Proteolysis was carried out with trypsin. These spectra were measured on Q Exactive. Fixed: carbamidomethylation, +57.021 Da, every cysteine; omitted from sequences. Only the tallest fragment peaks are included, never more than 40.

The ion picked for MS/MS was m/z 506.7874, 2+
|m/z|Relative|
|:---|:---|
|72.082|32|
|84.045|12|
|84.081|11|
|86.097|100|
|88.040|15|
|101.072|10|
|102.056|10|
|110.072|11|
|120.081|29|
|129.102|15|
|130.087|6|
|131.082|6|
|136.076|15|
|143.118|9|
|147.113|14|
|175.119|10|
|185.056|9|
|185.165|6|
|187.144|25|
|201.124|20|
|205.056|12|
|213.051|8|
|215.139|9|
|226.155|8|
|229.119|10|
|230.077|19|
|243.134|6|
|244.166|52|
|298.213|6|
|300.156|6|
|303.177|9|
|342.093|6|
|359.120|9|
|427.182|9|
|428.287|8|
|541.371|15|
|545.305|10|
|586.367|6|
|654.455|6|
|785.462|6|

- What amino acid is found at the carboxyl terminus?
  Lysine, K.

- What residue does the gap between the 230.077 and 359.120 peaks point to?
  The gap equals 129.043 and corresponds to glutamate (E), which has a residue mass of 129.043.

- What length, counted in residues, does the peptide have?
  9 amino acid residues.

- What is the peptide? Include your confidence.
  DNELIALPK (99%)

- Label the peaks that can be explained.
  y1 at 147.113; y2 at 244.166; y4 at 428.287; y5 at 541.371; y6 at 654.455; b2 at 230.077; b3 at 359.120; y1-H2O at 129.102; y1-NH3 at 130.087; y2-H2O at 226.155; b2-NH3 at 213.051; b3-NH3 at 342.093; a1 at 88.040; internal-EL-CO at 215.139; internal-EL at 243.134; internal-LIA at 298.213; immonium E-H2O at 84.045; immonium K-NH3 at 84.081; immonium L/I at 86.097; immonium E at 102.056